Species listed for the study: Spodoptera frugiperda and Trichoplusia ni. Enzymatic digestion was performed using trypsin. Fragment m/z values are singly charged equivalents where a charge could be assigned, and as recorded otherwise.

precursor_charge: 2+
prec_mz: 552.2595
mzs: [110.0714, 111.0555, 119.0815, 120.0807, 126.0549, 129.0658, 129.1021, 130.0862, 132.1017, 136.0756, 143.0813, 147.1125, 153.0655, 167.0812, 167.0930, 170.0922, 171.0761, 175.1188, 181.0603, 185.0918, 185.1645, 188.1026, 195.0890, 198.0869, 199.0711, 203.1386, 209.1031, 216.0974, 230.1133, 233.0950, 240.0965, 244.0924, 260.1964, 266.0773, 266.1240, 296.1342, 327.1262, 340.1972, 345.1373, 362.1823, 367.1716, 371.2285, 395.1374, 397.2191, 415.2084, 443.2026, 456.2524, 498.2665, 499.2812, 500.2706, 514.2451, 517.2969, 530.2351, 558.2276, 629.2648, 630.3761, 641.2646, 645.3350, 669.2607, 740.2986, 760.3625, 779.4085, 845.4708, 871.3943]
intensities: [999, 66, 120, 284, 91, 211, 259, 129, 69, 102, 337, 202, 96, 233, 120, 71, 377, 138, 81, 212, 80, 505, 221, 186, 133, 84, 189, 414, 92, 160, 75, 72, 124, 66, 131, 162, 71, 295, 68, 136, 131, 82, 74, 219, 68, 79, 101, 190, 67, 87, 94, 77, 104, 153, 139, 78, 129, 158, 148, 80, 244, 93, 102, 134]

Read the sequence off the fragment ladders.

The uncharged mass of the precursor at m/z 552.2595 (2+) is 1102.504 Da.

y-ion series, C-terminus onward, starting at 19.018 (water plus a proton):
y1 132.1017: +113.0839 = L/I
y2 203.1386: +71.0369 = A
y3 340.1972: +137.0586 = H
y4 397.2191: +57.0219 = G
y5 498.2665: +101.0474 = T
y6 645.3350: +147.0685 = F
y7 760.3625: +115.0275 = D
Going from the last y ion to the whole peptide (MH+): 343.15 = a stretch that the mass alone does not identify

From these steps alone: [343.15]DFTGHAL. Leu and Ile weigh the same, so both are written L.

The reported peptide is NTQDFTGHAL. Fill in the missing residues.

The gap of 343.15 is NTQ, calculated 343.149.
Total: 1102.504 Da calculated, 1102.504 Da from the precursor.

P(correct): 99%
Fragment matches:
| m/z | ion |
|---|---|
| 132.1017 | y1 |
| 203.1386 | y2 |
| 340.1972 | y3 |
| 397.2191 | y4 |
| 498.2665 | y5 |
| 645.3350 | y6 |
| 760.3625 | y7 |
| 216.0974 | b2 |
| 871.3943 | y8-NH3 |
| 198.0869 | b2-H2O |
| 199.0711 | b2-NH3 |
| 327.1262 | b3-NH3 |
| 188.1026 | a2 |
| 266.1240 | internal GHA |
| 296.1342 | internal TGH |
| 345.1373 | internal TQD |
| 367.1716 | internal TGHA |
| 443.2026 | internal FTGH |
| 110.0714 | H immonium |
| 120.0807 | F immonium |